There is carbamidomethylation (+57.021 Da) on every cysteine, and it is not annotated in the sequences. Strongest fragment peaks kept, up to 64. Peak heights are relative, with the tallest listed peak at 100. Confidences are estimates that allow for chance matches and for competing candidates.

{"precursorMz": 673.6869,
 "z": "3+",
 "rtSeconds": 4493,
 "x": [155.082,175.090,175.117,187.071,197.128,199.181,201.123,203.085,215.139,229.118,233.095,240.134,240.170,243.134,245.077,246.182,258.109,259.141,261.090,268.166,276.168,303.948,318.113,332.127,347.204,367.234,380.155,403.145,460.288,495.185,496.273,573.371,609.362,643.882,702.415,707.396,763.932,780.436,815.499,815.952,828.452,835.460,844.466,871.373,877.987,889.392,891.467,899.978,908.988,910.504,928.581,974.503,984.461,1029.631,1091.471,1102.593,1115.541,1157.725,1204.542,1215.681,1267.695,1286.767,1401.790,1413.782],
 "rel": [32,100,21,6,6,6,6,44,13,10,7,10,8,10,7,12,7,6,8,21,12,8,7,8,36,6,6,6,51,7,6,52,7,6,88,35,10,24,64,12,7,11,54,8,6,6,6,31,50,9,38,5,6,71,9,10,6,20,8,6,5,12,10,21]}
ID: AMEGAGTDEKTLIEILATR (0.99)
Precursor error: +1.7 ppm; Measured neutral mass: 2018.039 Da; Order taken from the database: G6-T7
Fragment assignments: 175.090 a2, 175.117 y1, 187.071 internal EG, 197.128 internal TL-18, 203.085 b2, 215.139 internal TL, 233.095 internal ME-28, 243.134 internal IE, 245.077 internal DE, 258.109 internal EGA, 259.141 y2-17, 261.090 internal ME, 276.168 y2, 318.113 internal MEG, 332.127 b3, 347.204 y3, 403.145 internal GTDE, 460.288 y4, 573.371 y5, 643.882 y11^2+, 702.415 y6, 780.436 y14^2+, 815.499 y7, 815.952 y15^2+, 835.460 y16-18^2+, 844.466 y16^2+, 899.978 y17-18^2+, 908.988 y17^2+, 928.581 y8, 974.503 y18^2+, 1029.631 y9, 1091.471 b11, 1157.725 y10, 1204.542 b12, 1286.767 y11, 1401.790 y12

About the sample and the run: Source species: Mus musculus. Proteolytic enzyme: trypsin. Instrument = Q Exactive HF; fragmentation = HCD.